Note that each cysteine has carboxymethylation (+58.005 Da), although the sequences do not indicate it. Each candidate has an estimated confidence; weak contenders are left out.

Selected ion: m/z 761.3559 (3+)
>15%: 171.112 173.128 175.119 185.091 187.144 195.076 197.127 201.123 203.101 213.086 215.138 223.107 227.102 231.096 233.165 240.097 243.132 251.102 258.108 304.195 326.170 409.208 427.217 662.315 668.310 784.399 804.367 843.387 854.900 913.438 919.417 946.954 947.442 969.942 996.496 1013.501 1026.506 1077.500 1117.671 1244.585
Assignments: 784.399 [y6], 913.438 [y7 +E], 1026.506 [y8 +I], 1244.585 [y10 +SM], 804.367 [y13²⁺ +SFE], 854.900 [y14²⁺ +T], 919.417 [y15²⁺ +E], 969.942 [y16²⁺ +T], 231.096 [b2 +ET], 213.086 [b2-H2O], 326.170 [b3-H2O], 427.217 [b4-H2O], 203.101 [a2]
Peptide matches:
1. ETLTETSFESMIEHENKEK - 99%
PTMs: none
Formula: C96H152N24O38S
Calculated mass: 2281.0420 Da
Explained intensity: 35%
Bonds covered: 9 of 18
Stretches of unproven order: E1-T2, S7-E9, S10-M11, H14-K19

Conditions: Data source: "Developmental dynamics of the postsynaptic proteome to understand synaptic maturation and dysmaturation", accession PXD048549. The study's record names Callithrix jacchus and Mus musculus. Experimental condition: health: normal; time: adult; extract: postsynaptic density fraction. The sample was digested using trypsin. How were the spectra acquired? On Q Exactive HF-X, using HCD.